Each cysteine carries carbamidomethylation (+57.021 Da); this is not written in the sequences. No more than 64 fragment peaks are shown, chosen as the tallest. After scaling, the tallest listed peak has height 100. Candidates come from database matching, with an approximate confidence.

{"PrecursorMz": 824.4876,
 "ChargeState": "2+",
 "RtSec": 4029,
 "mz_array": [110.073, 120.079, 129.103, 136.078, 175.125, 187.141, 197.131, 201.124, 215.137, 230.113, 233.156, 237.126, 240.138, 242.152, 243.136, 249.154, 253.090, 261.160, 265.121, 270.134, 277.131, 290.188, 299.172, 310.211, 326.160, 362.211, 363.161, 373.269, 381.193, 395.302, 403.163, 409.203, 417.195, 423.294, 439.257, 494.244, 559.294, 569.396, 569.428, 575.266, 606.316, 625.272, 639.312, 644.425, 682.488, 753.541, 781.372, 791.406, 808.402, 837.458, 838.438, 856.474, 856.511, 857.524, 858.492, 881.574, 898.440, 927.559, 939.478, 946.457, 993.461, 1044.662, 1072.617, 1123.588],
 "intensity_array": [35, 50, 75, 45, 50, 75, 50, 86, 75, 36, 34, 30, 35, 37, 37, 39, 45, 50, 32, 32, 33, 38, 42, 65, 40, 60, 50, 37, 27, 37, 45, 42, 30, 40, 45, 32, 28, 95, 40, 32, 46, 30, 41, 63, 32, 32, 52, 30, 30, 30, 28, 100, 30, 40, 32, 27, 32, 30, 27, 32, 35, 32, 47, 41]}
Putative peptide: TLFLEYQAIPVILK, fairly high, 90%
Mods: none
Chemical formula: C81H130N16O20
Monoisotopic mass: 1646.9647 Da
Bond coverage: 6 of 13
Protein match: Coiled-coil domain-containing protein 138 (Ccdc138, Q0VF22)
Neutral mass: 1646.961 Da
Order taken from the database: T1-L2, L4-E5, Q7-A8, P10-K14
Peak annotations: 569.396 -> y5, 682.488 -> y6, 881.574 -> y8, 1044.662 -> y9, 215.137 -> b2, 362.211 -> b3, 129.103 -> y1-H2O, 197.131 -> b2-H2O, 187.141 -> a2, 120.079 -> immonium F, 136.078 -> immonium Y

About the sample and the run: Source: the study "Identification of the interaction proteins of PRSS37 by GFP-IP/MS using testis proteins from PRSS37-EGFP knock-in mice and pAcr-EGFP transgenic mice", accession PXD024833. Sampled organism(s): Mus musculus. Sample details: material: testis; genotype: PRSS37-EGFP knock-in heterozygous; extract: anti-GFP immunoprecipitation. The proteins had been digested by trypsin. The measurements were made on TripleTOF 5600.